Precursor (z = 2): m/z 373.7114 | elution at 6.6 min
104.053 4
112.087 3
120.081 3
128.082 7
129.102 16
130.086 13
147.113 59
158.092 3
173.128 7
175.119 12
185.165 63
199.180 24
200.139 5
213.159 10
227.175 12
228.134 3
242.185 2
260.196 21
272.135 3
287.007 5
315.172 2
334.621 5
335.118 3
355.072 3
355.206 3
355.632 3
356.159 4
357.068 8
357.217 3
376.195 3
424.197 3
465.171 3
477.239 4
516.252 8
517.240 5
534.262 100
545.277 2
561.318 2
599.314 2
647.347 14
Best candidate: VIGTSNR 0.99
Theoretical neutral mass: 745.4083 Da | Explained intensity: 51% | Bond coverage: 5 of 6 | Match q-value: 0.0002 | Protein match: Large ribosomal subunit protein uL14c (rpl14, P06381) | Species: Marchantia polymorpha | Observed mass: 745.408 Da | Order taken from the database: S5-N6
What each peak is: 175.119 [y1 +R]; 376.195 [y3 +SN]; 477.239 [y4 +T]; 534.262 [y5 +G]; 647.347 [y6 +I]; 213.159 [b2 +VI]; 158.092 [y1-NH3]; 272.135 [y2-NH3]; 516.252 [y5-H2O]; 517.240 [y5-NH3]; 315.172 [y6-H2O^2]; 185.165 [a2]; 242.185 [a3]; 112.087 [immonium R-NH3]

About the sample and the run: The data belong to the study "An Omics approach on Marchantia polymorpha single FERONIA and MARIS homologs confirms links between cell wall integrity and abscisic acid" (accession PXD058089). Source organism: Marchantia polymorpha. Recorded for this sample: run type: fraction series; material: thallus with rhizoids; pooled conditions: Tak-1, Tak-2, Mpfer-1, Mpmri-1; extract: strong cation exchange fractionation; fraction: SCX fraction 7. Digested with trypsin. Tandem mass spectra were obtained on Q Exactive Plus by means of HCD fragmentation.